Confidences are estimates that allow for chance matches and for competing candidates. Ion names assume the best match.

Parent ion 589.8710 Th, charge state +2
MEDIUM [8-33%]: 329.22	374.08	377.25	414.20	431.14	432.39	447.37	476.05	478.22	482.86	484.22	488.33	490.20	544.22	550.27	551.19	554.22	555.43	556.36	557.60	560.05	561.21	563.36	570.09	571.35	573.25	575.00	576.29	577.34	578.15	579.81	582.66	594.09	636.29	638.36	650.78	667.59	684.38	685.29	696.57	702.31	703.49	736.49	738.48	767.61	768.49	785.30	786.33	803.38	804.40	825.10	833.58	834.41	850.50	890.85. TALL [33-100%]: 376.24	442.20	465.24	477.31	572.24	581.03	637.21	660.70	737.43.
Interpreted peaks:
y1: 376.24
y2: 477.31
y4: 737.43
y5: 850.50
b3: 329.22
b4: 442.20
b6: 702.31
b7: 803.38
b5-NH3: 572.24
b6-H2O: 684.38
parent-H2O++: 581.03
y1 13C: 377.25
y2 13C: 478.22
b5-NH3 13C: 573.25
b6-H2O 13C: 685.29
b6 13C: 703.49
y4 13C: 738.48
b7 13C: 804.40
Candidate sequences: {"TLNIFLTK[TMT6plex]": "98%"}
Calculated monoisotopic mass: 1177.7273 Da; Precursor error: +0.1 ppm; Matched intensity: 45%; Cleavages seen: 4 of 7; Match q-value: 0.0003; Protein: Serine/threonine-protein kinase Nek9 (NEK9, Q8TD19); Residues: 179-186; Protein's organism: Homo sapiens; Measured neutral mass: 1177.727 Da; Order not shown by the fragments: T1-N3, F5-L6

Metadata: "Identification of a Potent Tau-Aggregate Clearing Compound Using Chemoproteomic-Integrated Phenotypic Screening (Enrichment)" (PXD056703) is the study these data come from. The sample originates from Homo sapiens. Recorded for this sample: strain: SH-SY5Y; material: cell lysate; extract: streptavidin enrichment of probe-labelled proteins. Proteins were digested with trypsin. MS instrument: Orbitrap Fusion Lumos | fragmentation: CID. The fragment scans are low resolution (about ±0.5 m/z).